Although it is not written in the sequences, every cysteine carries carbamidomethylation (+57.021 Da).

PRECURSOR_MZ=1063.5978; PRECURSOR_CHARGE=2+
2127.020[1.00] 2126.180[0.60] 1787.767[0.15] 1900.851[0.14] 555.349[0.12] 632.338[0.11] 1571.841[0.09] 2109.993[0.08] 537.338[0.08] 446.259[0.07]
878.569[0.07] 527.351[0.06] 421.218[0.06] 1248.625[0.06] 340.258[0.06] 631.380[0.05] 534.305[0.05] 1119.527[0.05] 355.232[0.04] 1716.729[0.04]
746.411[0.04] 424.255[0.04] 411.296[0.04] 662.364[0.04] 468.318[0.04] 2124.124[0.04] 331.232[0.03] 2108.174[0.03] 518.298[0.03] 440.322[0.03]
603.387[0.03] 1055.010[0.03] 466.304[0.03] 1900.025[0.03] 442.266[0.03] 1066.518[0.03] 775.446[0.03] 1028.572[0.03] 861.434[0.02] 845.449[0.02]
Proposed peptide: LLGASLPLLSEEQLQLVM(+15.99)R
Confidence: almost certain, 99%
Calculated mass: 2125.1817 Da
Precursor mass error: -0.3 ppm
Backbone bonds with an ion: 9 of 18
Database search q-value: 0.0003
Protein match: Myb-binding protein 1A (Mybbp1a, Q7TPV4)
Residues: 306-324
Measured neutral mass: 2125.181 Da
Order not fixed by the main ion series: G3-A4, P7-L9, S10-Q13, V17-R19
Peak identities: y3 at 421.218 | y4 at 534.305 | y5 at 662.364 | y6 at 775.446 | y10 at 1248.625 | y13 at 1571.841 | y17 at 1900.025 | b4 at 355.232 | b5 at 442.266 | b6 at 555.349 | b9 at 878.569 | b5-18 at 424.255 | b6-18 at 537.338 | a6 at 527.351 | precursor at 2126.180

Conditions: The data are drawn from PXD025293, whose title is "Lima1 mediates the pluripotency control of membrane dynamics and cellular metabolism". Taxon: Mus musculus. Recorded for this sample: treatment: proximity-dependent biotinylation of Lima1 interactors; extract: anti-biotin antibody enrichment of biotinylated peptides. Digestion was done with trypsin. Instrument: timsTOF Pro. Where isotope peaks gave a fragment's charge, it was converted to its singly charged m/z.